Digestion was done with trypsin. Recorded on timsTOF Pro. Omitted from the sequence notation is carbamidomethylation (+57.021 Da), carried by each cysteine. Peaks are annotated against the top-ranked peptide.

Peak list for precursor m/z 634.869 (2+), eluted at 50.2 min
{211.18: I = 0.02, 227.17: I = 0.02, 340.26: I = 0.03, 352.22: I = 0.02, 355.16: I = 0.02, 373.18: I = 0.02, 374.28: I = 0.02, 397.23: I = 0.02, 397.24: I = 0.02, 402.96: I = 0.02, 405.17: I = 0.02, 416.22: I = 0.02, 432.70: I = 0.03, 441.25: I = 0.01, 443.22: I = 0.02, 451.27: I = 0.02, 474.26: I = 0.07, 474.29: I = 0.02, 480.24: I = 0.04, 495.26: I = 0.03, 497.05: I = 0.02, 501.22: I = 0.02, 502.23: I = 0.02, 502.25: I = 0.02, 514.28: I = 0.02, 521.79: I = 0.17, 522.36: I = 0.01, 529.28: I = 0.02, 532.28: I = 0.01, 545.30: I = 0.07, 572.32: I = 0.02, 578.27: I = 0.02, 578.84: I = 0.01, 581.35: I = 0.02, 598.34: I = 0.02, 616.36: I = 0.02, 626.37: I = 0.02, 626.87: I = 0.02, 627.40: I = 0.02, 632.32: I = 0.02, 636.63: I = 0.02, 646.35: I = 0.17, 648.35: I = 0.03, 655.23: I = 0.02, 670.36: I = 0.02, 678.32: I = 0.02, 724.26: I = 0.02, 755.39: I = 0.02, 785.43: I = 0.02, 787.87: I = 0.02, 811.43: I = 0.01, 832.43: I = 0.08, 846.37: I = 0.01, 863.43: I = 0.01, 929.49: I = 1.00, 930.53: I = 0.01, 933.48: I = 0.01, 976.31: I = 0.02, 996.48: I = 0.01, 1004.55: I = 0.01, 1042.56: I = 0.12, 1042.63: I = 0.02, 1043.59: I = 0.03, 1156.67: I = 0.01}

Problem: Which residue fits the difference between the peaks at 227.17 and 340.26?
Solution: The separation is 113.09, consistent with leucine or isoleucine (L/I) at residue mass 113.08.

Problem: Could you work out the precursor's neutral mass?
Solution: Subtract 1.00728 from the m/z and multiply the result by 2: 1267.723 Da.

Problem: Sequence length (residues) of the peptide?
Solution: Its length is 11 residues.

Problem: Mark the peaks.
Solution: 474.26 (y4); 545.30 (y5); 646.35 (y6); 832.43 (y7); 929.49 (y8); 1042.56 (y9); 521.79 (y9^2); 227.17 (b2); 340.26 (b3)

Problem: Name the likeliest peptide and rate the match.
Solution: ILLPWTAGLER
Match probability: 0.99

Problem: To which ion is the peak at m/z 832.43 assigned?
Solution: Peak m/z 832.43 -> y7: the last 7 residues (WTAGLER), charge 1+.

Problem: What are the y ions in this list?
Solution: y4, y5, y6, y7, y8 and y9.

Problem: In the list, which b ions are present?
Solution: b2 and b3.